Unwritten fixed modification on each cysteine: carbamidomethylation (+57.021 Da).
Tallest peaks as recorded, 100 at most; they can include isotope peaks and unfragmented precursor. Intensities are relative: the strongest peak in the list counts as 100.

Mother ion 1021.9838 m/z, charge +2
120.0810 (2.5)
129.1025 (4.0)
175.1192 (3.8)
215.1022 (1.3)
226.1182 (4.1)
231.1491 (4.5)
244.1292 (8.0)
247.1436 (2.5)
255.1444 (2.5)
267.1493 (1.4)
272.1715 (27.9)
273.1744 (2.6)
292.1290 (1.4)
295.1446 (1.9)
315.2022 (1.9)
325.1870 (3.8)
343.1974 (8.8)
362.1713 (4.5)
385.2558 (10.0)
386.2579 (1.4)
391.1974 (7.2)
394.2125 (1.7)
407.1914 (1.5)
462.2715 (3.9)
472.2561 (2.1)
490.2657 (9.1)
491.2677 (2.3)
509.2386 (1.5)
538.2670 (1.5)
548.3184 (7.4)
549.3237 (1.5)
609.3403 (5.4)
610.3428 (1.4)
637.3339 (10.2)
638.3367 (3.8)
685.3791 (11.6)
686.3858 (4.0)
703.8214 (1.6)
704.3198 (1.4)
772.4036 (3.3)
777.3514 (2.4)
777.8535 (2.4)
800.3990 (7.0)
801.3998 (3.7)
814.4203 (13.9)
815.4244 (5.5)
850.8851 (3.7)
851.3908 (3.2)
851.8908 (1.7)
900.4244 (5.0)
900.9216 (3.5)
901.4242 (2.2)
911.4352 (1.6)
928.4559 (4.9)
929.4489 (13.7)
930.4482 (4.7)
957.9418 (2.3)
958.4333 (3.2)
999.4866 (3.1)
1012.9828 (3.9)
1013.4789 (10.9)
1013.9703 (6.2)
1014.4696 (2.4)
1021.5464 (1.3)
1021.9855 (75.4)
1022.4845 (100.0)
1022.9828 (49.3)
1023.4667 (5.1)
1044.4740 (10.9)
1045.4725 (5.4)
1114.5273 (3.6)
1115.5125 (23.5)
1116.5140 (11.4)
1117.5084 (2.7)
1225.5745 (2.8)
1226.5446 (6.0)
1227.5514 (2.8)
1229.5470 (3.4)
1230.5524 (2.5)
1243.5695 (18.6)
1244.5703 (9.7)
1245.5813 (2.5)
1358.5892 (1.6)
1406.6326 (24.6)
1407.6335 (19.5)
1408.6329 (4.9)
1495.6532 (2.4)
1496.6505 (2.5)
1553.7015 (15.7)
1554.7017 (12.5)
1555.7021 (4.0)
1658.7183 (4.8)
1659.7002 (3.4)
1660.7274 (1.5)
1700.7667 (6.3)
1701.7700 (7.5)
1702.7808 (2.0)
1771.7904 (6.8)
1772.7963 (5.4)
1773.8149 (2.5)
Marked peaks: 120.0810 (imm F); 175.1192 (y1); 215.1022 (DV internal); 226.1182 (b2-H2O); 244.1292 (b2); 247.1436 (VF internal); 255.1444 (y2-NH3); 267.1493 (FF-CO internal); 272.1715 (y2); 273.1744 (y2 13C); 292.1290 (YQ internal); 295.1446 (FF internal); 315.2022 (a3); 325.1870 (b3-H2O); 343.1974 (b3); 362.1713 (DVF internal); 385.2558 (y3); 386.2579 (y3 13C); 394.2125 (VFF internal); 462.2715 (a4); 472.2561 (b4-H2O); 490.2657 (b4); 491.2677 (b4 13C); 509.2386 (DVFF internal); 548.3184 (y4); 549.3237 (y4 13C); 609.3403 (a5); 610.3428 (a5 13C); 637.3339 (b5); 638.3367 (b5 13C); 685.3791 (y5); 686.3858 (y5 13C); 703.8214 (y11++); 704.3198 (y11++ 13C); 772.4036 (a6); 777.3514 (y12++); 777.8535 (y12++ 13C); 800.3990 (b6); 801.3998 (b6 13C); 814.4203 (y6); 815.4244 (y6 13C); 850.8851 (y13++); 851.3908 (y13++ 13C); 851.8908 (y13++ 13C2); 900.4244 (y14++); 900.9216 (y14++ 13C); 901.4242 (y14++ 13C2); 911.4352 (b7-NH3); 928.4559 (b7); 929.4489 (y7); 930.4482 (y7 13C); 957.9418 (y15++); 999.4866 (b8); 1012.9828 (precursor-H2O++); 1013.4789 (precursor-NH3++); 1021.9855 (precursor++); 1022.4845 (precursor++ 13C); 1022.9828 (precursor++ 13C2); 1044.4740 (y8); 1045.4725 (y8 13C); 1114.5273 (b9); 1115.5125 (y9); 1116.5140 (y9 13C); 1117.5084 (y9 13C2); 1226.5446 (y10-NH3); 1227.5514 (y10-NH3 13C); 1229.5470 (b10); 1230.5524 (b10 13C); 1243.5695 (y10); 1244.5703 (y10 13C); 1245.5813 (y10 13C2); 1358.5892 (b11); 1406.6326 (y11); 1407.6335 (y11 13C); 1408.6329 (y11 13C2); 1495.6532 (b12); 1496.6505 (b12 13C); 1553.7015 (y12); 1554.7017 (y12 13C); 1555.7021 (y12 13C2); 1658.7183 (b13); 1700.7667 (y13); 1701.7700 (y13 13C); 1702.7808 (y13 13C2); 1771.7904 (b14); 1772.7963 (b14 13C)
ID: KDVFFYQADDEHYIPR, confident, 99%
Mods: none
Calculated monoisotopic mass: 2041.9534 Da
Error: -0.2 ppm
Explained intensity: 94%
Measured neutral mass: 2041.953 Da
Order taken from the database: none

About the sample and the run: Sample source (organism): Homo sapiens. The digesting enzyme was trypsin. Dissociation method: HCD.